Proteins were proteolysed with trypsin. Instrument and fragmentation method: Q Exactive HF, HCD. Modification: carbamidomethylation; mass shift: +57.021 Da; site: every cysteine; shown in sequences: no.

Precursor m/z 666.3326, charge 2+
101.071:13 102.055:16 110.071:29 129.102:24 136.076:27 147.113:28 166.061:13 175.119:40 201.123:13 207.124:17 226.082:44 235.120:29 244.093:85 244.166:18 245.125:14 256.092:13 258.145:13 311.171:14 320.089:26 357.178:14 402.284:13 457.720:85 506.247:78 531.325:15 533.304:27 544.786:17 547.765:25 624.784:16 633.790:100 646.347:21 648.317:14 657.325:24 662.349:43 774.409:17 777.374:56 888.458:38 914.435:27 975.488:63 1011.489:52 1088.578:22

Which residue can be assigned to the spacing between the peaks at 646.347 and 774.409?
Gap: 128.062 | Match: glutamine (Q) | Residue mass: 128.059

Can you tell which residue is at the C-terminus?
Lysine [K].

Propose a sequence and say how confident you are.
1. ENLSNQDEVRK	99%

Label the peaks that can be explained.
147.113 (y1); 402.284 (y3); 531.325 (y4); 646.347 (y5); 774.409 (y6); 888.458 (y7); 975.488 (y8); 1088.578 (y9); 544.786 (y9 2+); 244.093 (b2); 357.178 (b3); 129.102 (y1-H2O); 226.082 (b2-H2O); 102.055 (a1); 657.325 (precursor-H2O 2+); 101.071 (Q immonium)

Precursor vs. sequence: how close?
Theoretical m/z 666.3311; mass error +2.2 ppm.

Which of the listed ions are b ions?
b2 and b3.

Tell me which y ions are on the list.
y1, y3, y4, y5, y6, y7, y8 and y9.